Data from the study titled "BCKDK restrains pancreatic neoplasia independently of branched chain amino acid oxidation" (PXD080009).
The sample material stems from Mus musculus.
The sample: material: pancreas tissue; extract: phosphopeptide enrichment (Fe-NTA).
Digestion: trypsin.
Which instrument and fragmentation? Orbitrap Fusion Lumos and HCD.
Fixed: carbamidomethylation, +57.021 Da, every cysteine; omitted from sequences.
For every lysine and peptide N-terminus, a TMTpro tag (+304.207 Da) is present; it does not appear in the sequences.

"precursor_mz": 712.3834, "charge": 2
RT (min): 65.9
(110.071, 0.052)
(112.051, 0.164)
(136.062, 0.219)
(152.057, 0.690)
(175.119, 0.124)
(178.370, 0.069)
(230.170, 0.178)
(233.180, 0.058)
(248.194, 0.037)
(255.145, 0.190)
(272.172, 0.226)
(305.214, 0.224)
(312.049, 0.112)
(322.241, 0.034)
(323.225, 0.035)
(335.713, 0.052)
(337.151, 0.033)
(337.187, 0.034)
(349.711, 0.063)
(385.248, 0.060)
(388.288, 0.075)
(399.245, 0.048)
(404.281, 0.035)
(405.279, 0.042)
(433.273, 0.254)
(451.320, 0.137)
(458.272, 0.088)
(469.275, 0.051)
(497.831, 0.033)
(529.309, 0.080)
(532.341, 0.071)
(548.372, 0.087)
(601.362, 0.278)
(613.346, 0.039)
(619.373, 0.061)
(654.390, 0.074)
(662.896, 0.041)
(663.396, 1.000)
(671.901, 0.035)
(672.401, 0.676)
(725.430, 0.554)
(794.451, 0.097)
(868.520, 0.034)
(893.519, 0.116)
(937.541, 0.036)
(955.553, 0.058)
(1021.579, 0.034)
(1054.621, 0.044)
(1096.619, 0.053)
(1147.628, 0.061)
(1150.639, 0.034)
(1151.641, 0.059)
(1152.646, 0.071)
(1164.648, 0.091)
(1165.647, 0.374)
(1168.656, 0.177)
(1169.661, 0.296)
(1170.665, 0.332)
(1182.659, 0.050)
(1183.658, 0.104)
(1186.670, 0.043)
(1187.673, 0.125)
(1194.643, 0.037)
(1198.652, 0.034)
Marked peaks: 663.40 is p-H3PO4^2+, 725.43 is y7, 601.36 is b3-H3PO4, 433.27 is b1, 272.17 is y2, 305.21 is tag ion, 255.15 is y2-NH3, 175.12 is y1, 893.52 is y9-H3PO4, 794.45 is y8-H3PO4, 458.27 is y4, 529.31 is y5, 532.34 is b2, 955.55 is b7-H3PO4, 1054.62 is b8-H3PO4, 405.28 is a1, 868.52 is b6-H3PO4
Candidates, best first:
#1 QVS[Phospho]PVASVPR (0.99)
Mods: phosphorylation on S3 | Formula: C53[13C]7H104N15[15N]2O20P | Monoisotopic mass: 1422.7557 Da | Error: -2.4 ppm | Share of listed intensity explained: 40% | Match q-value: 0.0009 | Protein: RIKEN cDNA 2900026A02 gene (2900026A02Rik, A0A1B0GR85) | Species: Mus musculus | Measured neutral mass: 1422.752 Da